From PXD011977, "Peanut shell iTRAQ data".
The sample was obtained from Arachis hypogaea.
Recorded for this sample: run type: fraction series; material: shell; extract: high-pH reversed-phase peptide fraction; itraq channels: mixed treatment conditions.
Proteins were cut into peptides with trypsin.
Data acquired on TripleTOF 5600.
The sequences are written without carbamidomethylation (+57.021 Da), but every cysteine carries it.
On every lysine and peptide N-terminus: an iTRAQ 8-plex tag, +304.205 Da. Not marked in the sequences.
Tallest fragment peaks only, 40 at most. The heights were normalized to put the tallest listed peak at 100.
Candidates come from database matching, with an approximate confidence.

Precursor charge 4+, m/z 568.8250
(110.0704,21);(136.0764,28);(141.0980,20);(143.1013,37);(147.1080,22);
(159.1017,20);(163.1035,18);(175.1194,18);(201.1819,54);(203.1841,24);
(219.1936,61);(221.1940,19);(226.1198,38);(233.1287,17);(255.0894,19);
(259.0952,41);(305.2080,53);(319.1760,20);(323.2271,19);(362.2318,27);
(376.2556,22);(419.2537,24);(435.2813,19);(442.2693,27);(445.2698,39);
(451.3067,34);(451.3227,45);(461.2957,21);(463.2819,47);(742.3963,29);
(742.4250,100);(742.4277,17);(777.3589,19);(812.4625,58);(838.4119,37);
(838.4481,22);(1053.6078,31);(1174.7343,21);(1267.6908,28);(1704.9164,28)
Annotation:
y1 +R	175.1194
y3 +GS	319.1760
y7	742.4250
y8 +K	1174.7343
b1 +G	362.2318
b2 +T	463.2819
b5 +PYD	838.4119
b2-H2O	445.2698
a2	435.2813
imm. Y	136.0764
Best candidate: GTPYDFLKPQVVGSR [very strong]
Error: -5.6 ppm; Matched intensity: 29%; Cleavages seen: 7 of 14; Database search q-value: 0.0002; Measured neutral mass: 2271.271 Da